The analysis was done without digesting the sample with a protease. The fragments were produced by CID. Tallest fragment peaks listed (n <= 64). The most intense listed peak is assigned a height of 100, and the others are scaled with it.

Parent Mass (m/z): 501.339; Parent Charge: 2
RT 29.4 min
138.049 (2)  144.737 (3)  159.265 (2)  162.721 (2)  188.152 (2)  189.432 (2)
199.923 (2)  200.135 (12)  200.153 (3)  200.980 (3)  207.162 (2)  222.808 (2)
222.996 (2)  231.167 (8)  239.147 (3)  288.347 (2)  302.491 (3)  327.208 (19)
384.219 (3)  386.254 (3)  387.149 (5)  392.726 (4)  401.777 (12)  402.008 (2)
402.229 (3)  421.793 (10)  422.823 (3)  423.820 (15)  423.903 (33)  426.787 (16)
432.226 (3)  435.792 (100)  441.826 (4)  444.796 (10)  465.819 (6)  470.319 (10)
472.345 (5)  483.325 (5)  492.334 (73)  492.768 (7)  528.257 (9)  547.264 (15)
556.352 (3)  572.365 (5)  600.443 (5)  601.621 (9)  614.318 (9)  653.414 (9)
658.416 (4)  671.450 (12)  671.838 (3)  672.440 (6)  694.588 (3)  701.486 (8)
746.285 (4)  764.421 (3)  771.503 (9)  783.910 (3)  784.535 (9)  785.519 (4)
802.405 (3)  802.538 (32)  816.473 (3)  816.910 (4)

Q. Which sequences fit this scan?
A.
* AKTTKKIVL	0.99

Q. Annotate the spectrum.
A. 200.135 (b2); 231.167 (y2); 384.219 (b4-18); 386.254 (b7(2+)); 401.777 (y7(2+)); 402.229 (b4); 426.787 (b8-18(2+)); 435.792 (b8(2+)); 465.819 (y8(2+)); 472.345 (y4); 492.334 (parent-18(2+)); 600.443 (y5); 658.416 (b6); 701.486 (y6); 771.503 (b7); 784.535 (y7-18); 785.519 (y7-17); 802.538 (y7)

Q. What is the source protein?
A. Large ribosomal subunit protein eL42 (RPL36A, P83881), residues 60 to 68; the same sequence is also encoded elsewhere (other genes: 1).

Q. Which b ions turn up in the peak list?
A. b2, b4, b6, b7 and b8.

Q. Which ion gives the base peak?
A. m/z 435.792 corresponds to b8(2+), i.e. the first 8 residues (AKTTKKIV), charge 2+.